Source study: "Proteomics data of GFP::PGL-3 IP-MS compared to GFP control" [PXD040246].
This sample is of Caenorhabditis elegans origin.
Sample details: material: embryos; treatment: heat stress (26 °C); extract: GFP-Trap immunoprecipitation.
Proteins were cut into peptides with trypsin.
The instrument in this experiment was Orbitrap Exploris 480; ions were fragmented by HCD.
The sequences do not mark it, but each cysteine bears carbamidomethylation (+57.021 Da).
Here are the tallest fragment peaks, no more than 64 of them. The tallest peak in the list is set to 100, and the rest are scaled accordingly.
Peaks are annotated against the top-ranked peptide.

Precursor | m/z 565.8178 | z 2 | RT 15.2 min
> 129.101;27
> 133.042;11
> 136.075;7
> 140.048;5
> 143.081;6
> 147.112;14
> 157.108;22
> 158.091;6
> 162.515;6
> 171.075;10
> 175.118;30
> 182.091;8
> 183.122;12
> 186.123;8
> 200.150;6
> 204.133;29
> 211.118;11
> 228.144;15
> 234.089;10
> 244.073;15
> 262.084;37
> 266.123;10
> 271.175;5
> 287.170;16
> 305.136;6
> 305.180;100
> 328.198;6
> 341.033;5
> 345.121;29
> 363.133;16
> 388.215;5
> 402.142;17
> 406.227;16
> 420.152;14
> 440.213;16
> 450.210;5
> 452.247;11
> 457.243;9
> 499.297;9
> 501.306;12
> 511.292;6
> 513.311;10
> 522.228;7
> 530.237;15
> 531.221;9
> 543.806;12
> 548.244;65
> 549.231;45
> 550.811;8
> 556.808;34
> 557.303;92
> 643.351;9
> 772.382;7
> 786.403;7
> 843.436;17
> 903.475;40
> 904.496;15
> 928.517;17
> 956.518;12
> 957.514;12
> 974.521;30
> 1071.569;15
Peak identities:
157.108 → y1-H2O
158.091 → y1-NH3
175.118 → y1
200.150 → a2
211.118 → b2-NH3
228.144 → b2
271.175 → y2-NH3
328.198 → y3-NH3
452.247 → y9(2+)
511.292 → b5
556.808 → precursor-H2O(2+)
557.303 → precursor-NH3(2+)
786.403 → b8
843.436 → b9
903.475 → y9
928.517 → a10
956.518 → b10
957.514 → y10-NH3
974.521 → y10
Candidates, best first:
  RAPSVTSSGLR (99%)
PTMs: none; Elemental formula: C46H83N17O16; Calculated mass: 1129.6204 Da; Mass error: +0.6 ppm; Explained intensity: 35%; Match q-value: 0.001; Protein match: PIP-1 (spn-4, G5EF02); Location: 293-303; Species: Caenorhabditis elegans; Order not shown by the fragments: P3-V5, T6-S8